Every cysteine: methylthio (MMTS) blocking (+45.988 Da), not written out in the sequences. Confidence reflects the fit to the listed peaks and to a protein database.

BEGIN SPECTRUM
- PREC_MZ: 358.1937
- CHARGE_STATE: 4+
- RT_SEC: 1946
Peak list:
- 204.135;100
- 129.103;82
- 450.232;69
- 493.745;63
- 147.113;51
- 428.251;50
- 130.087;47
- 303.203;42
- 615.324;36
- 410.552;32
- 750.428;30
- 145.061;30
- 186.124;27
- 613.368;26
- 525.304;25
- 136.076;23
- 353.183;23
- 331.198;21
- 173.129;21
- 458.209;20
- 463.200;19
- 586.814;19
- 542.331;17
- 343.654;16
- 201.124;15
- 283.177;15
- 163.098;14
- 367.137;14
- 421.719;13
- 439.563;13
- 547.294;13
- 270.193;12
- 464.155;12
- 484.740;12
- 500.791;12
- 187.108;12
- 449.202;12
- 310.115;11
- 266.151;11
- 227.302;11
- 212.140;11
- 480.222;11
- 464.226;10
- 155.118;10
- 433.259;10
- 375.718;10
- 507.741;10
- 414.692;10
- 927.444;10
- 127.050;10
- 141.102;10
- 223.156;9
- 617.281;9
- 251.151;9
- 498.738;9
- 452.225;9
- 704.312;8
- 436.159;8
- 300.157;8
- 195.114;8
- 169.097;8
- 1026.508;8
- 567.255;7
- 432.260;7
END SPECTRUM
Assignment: LSGGDHIHAGT(-18.01)VVGK
Chance of being right: 70%
Runners-up: other 30%
Matched peaks: 147.113 y1, 204.135 y2, 303.203 y3, 542.331 y6, 613.368 y7, 750.428 y8, 375.718 y8++, 432.260 y9++, 500.791 y10++, 586.814 y12++, 615.324 y13++, 410.552 y13+++, 439.563 y14+++, 201.124 b2, 567.255 b6, 129.103 y1-H2O, 130.087 y1-NH3, 186.124 y2-H2O, 187.108 y2-NH3, 525.304 y6-NH3, 927.444 b10-H2O, 464.226 b10-H2O++, 173.129 a2, 127.050 SG-H2O internal, 145.061 SG internal, 223.156 HI-CO internal, 251.151 HI internal, 310.115 GDH internal, 367.137 GGDH internal

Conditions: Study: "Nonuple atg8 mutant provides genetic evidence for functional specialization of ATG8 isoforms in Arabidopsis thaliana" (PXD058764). organism=Arabidopsis thaliana. Recorded for this sample: strain: Col-0; material: seedlings, 7-day-old; extract: streptavidin pull-down of biotinylated proteins, on-bead trypsin digest. Proteolysis was carried out with trypsin. Data were collected with HCD fragmentation on Orbitrap Exploris 480.